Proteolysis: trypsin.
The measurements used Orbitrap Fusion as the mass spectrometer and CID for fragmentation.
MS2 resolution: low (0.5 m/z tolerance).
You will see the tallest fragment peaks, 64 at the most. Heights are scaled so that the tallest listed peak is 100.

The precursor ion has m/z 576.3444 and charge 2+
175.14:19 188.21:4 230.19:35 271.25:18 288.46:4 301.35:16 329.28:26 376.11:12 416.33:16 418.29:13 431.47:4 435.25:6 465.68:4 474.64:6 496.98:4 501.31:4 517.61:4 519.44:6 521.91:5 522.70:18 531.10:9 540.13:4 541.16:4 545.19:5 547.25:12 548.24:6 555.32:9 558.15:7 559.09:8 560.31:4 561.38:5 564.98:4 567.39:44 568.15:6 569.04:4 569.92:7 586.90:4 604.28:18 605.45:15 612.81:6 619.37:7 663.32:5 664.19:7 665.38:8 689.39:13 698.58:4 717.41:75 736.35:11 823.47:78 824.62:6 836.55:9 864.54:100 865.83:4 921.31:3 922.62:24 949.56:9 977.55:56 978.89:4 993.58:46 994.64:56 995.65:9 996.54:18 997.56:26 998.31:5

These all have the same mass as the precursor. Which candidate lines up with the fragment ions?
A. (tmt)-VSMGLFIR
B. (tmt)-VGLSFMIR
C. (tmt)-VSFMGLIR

(A)
Matched b and y ions by option: 14 for A, 6 for B and 8 for C.

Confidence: 99%
Peak labels:
mz,ion
175.14,y1
271.25,y2-17
301.35,a1
329.28,b1
416.33,b2
418.29,y3-17
435.25,y3
519.44,a3
547.25,b3
567.39,prec-18^2
604.28,b4
717.41,b5
736.35,y6
823.47,y7
824.62,y7 M+1
836.55,a6
864.54,b6
949.56,a7
977.55,b7